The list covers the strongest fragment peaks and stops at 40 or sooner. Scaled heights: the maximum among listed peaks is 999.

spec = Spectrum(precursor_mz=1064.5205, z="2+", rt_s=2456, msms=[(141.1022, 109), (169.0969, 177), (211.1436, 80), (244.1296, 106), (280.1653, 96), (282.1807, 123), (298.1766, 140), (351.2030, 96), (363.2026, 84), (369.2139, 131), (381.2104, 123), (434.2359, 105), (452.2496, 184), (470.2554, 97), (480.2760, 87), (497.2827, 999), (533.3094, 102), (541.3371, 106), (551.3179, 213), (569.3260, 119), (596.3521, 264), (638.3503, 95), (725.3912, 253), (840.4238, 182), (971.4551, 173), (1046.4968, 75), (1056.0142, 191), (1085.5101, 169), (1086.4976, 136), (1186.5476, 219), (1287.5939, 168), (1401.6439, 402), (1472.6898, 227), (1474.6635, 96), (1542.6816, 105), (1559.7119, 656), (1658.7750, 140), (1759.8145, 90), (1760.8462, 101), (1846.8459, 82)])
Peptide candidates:
#1 APLSTVSANTTNMDEVPRPQ	99%
Chemical formula: C88H146N26O33S | Matched intensity: 87% | Backbone bonds with an ion: 16 of 19 | Protein match: Low density lipoprotein receptor adapter protein 1 (LDLRAP1, Q5SW96) | Protein positions: 221-240 | Taxon: Homo sapiens | Precursor neutral mass: 2127.026 Da
Fragment matches: 497.2827: y4, 1559.7119: y14, 1401.6439: y12, 596.3521: y5, 725.3912: y6, 1472.6898: y13, 1186.5476: y10, 551.3179: b6-H2O, 1056.0142: parent-NH3++, 452.2496: b5-H2O, 840.4238: y7, 169.0969: b2, 971.4551: y8, 1085.5101: y9, 1287.5939: y11, 1658.7750: y15, 298.1766: PLS internal, 369.2139: b4, 282.1807: b3, 569.3260: b6, 141.1022: a2, 541.3371: a6, 244.1296: y2, 1542.6816: y14-NH3, 470.2554: b5, 351.2030: b4-H2O, 280.1653: PLS-H2O internal, 638.3503: b7-H2O, 1759.8145: y16, 1846.8459: y17, 211.1436: PL internal

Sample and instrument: This sample is of Homo sapiens origin. Peptide fragmentation: HCD.